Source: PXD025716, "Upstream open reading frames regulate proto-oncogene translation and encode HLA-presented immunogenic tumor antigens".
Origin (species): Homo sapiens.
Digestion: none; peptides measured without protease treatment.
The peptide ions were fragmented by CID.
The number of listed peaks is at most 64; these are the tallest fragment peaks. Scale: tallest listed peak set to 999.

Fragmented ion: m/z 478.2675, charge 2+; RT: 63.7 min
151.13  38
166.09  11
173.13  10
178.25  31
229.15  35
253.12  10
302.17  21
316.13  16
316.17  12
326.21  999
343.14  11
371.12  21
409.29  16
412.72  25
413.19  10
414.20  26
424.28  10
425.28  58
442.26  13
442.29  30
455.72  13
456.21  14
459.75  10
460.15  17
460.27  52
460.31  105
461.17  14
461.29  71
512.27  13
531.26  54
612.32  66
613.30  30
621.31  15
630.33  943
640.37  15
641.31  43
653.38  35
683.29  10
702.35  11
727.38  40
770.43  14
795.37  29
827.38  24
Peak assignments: 229.15 y2 +PI | 326.21 y3 +P | 425.28 y4 +V | 640.37 y6 +NT | 316.17 b3 +CVL | 531.26 b5 +NT | 630.33 b6 +V | 727.38 b7 +P | 612.32 b6-H2O | 613.30 b6-NH3
Suggested sequence: CVLNTVPPI [very strong]
Formula: C43H74N10O12S; Monoisotopic mass: 954.5208 Da; Precursor mass error: -0.4 ppm; Matched intensity: 74%; Cleavages seen: 4 of 8; Protein: Calmodulin-binding transcription activator 1 (CAMTA1, Q9Y6Y1); Location: 29-37; Taxon: Homo sapiens